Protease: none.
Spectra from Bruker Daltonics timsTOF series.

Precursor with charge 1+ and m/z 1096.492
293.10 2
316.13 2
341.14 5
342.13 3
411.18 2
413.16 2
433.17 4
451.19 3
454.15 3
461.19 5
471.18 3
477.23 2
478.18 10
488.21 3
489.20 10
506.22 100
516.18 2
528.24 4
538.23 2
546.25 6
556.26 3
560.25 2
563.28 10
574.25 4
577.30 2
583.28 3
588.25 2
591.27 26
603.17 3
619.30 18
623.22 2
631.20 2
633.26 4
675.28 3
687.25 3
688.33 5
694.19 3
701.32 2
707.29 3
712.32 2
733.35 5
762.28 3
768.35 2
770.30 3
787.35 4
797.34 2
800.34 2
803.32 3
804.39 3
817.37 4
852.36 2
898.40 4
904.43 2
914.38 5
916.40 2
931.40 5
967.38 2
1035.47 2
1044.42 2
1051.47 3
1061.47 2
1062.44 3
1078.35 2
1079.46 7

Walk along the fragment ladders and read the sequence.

Converting the precursor at m/z 1096.492 (1+) to neutral mass gives 1095.485 Da.

y series, read from the C-terminus, beginning at water plus a proton (19.018):
y(n) 506.22: +487.20 = unidentified residues
y(n) 619.30: +113.08 = L/I
y(n) 733.35: +114.05 = N
y(n) 804.39: +71.04 = A
Last y ion to whole peptide (MH+): 292.10 = a gap (could be E + Y, in either order)

From a start of one proton (1.007), the b ions read from the N-terminal end:
b2 293.10: +292.09 = a gap (could be E + Y, in either order)
b4 478.18: +185.08 = a gap (could be A + N, or G + Q, in either order)
b5 591.27: +113.09 = L/I
b6 688.33: +97.06 = P
b7 817.37: +129.04 = E
b8 931.40: +114.03 = N
Gap between the last b ion and the whole peptide (MH+, less water): 147.08 = F

That gives (292.09 Da)ANLPENF; these steps do not settle the rest. Read L as L or I.

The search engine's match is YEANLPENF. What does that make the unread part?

292.09 Da is YE, whose residues add up to 292.106.
The whole peptide comes to 1095.487 Da, against 1095.485 measured.

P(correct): 99%
Fragment annotation:
293.10,b2
341.14,int PEN
478.18,b4
488.21,y4-18
489.20,y4-17
506.22,y4
563.28,a5
574.25,b5-17
591.27,b5
619.30,y5
688.33,b6
733.35,y6
787.35,y7-17
800.34,b7-17
804.39,y7
817.37,b7
914.38,b8-17
916.40,y8-17
931.40,b8
1079.46,p-17